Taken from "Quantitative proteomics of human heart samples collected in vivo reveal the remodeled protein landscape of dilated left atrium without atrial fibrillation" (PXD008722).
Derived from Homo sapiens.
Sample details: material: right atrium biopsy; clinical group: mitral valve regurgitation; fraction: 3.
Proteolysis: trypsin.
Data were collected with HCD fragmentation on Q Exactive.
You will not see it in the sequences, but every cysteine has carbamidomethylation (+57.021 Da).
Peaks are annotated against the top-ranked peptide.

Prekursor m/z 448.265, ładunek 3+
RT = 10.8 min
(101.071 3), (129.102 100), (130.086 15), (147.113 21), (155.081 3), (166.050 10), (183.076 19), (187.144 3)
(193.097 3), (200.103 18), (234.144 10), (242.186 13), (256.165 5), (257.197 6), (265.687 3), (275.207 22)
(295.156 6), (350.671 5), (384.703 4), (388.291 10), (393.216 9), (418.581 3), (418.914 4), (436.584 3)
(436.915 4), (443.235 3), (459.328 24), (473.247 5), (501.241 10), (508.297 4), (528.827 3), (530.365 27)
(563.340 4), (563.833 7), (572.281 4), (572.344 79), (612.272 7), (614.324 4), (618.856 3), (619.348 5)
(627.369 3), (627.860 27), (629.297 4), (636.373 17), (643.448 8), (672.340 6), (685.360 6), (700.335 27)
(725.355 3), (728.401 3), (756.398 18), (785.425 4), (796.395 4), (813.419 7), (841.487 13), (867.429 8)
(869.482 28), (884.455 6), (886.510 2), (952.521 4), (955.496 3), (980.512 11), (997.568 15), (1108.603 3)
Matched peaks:
| m/z | ion |
|---|---|
| 147.113 | y1 +K |
| 275.207 | y2 +K |
| 388.291 | y3 +L |
| 459.328 | y4 +A |
| 530.365 | y5 +A |
| 265.687 | y5²⁺ |
| 643.448 | y6 +L |
| 528.827 | y9²⁺ +REQ |
| 572.344 | y10²⁺ +S |
| 636.373 | y11²⁺ +Q |
| 200.103 | b2 +AQ |
| 443.235 | b4 +SR |
| 572.281 | b5 +E |
| 700.335 | b6 +Q |
| 350.671 | b6²⁺ |
| 813.419 | b7 +L |
| 884.455 | b8 +A |
| 955.496 | b9 +A |
| 129.102 | y1-H2O |
| 130.086 | y1-NH3 |
| 257.197 | y2-H2O |
| 563.340 | y10-H2O²⁺ |
| 563.833 | y10-NH3²⁺ |
| 627.369 | y11-H2O²⁺ |
| 627.860 | y11-NH3²⁺ |
| 183.076 | b2-NH3 |
| 796.395 | b7-NH3 |
| 867.429 | b8-NH3 |
| 672.340 | a6 |
| 785.425 | a7 |
| 242.186 | int LK |
| 256.165 | int LAA |
| 501.241 | int QSRE |
| 101.071 | imm. Q |
Match: AQSREQLAALKK (confidence 99%)
Modifications: none | Intensity explained: 72% | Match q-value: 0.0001 | Order not shown by the fragments: none